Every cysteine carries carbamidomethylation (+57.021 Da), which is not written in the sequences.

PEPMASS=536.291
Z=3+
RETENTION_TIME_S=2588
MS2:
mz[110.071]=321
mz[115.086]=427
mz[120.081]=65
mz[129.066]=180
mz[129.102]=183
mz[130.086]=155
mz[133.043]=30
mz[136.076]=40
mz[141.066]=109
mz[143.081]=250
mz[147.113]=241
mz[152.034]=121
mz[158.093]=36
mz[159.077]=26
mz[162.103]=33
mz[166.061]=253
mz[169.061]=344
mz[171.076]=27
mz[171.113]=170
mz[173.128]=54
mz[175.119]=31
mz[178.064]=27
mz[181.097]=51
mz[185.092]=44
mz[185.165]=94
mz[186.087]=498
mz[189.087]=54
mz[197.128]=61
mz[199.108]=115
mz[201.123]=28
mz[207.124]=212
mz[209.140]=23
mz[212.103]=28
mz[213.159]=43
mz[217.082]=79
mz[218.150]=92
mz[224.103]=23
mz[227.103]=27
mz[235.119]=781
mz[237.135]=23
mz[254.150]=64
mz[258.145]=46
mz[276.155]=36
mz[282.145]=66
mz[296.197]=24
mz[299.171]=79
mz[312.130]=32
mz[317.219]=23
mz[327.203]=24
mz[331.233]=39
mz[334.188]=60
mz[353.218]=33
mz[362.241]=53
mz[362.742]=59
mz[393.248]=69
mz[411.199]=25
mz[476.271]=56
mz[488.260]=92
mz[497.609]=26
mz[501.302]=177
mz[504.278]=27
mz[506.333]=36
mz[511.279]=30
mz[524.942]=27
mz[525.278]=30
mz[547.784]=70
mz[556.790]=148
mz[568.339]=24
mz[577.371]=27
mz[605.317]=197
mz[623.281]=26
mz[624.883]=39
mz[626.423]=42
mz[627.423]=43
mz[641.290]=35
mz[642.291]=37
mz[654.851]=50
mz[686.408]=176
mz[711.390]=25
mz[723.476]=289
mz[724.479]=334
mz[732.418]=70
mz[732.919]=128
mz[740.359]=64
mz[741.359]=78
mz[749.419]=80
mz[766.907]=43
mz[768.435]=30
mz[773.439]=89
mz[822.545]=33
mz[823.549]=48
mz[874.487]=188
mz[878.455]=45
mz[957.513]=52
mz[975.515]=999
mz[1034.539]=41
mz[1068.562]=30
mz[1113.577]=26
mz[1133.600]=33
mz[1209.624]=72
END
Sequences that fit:
1) GQLVPHPETFPSGIK: 0.99
PTMs: none
Chemical formula: C74H115N19O21
Monoisotopic mass: 1605.8515 Da
Share of listed intensity explained: 40%
Bonds covered: 10 of 14
Residues whose order the peaks leave open: G1-Q2, T9-F10, P11-S12, G13-I14
Ion assignments: 110.07 [Imm-H], 120.08 [Imm-F], 129.10 [y1-H2O], 130.09 [y1-NH3], 147.11 [y1], 158.09 [a2], 169.06 [b2-NH3], 186.09 [b2], 258.15 [SGI internal], 282.15 [b3-NH3], 299.17 [b3], 317.22 [y3], 334.19 [VPH internal], 488.26 [y9++], 501.30 [y5], 547.78 [y10-H2O++], 556.79 [y10++], 605.32 [y11++], 654.85 [y12++], 711.39 [y13++], 749.42 [y7], 766.91 [y14-NH3++], 878.46 [y8], 975.52 [y9], 1209.62 [y11]
Probably co-isolated: AASELSSHVPPVVLAK, charge 3, m/z 535.64; its peaks: 143.08 [b2], 218.15 [y2], 331.23 [y3], 626.42 [y6], 723.48 [y7], 822.55 [y8]

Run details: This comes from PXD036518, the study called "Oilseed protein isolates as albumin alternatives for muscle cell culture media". Sample details: organism: Brassica napus; material: rapeseed protein isolate; extract: alkaline extraction, acid precipitation, soluble at pH 7.2, ultrafiltration 3 kDa. Protease used: trypsin. The fragmentation method was HCD, and the measurements were made on Orbitrap Exploris 480.